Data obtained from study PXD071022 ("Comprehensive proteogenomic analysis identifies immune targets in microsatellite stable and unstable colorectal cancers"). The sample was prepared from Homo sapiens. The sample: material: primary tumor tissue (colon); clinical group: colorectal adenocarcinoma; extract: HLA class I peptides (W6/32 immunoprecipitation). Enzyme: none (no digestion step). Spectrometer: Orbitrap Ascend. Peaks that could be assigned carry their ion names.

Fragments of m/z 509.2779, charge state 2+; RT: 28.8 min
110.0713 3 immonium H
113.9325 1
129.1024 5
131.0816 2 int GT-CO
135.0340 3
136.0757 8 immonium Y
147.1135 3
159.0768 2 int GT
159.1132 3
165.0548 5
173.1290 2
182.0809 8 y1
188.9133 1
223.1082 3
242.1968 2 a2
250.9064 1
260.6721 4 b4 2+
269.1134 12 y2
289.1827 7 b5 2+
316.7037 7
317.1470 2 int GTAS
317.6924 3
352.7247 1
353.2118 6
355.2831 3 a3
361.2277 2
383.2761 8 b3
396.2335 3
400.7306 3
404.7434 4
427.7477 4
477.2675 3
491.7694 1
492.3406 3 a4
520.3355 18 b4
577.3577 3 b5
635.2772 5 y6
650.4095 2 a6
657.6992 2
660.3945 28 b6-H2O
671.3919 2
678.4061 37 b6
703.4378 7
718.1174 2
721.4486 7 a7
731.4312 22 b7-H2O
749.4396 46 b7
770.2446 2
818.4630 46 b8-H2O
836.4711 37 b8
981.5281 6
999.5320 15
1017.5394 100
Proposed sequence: RIIHGTASY
Confidence in the match: confident
Alternatives: n/a
Mods: none; Calculated monoisotopic mass: 1016.5403 Da; Mass error: +0.9 ppm; Matched intensity: 61%; Bond coverage: 6 of 8; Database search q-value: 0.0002; Order taken from the database: R1-I3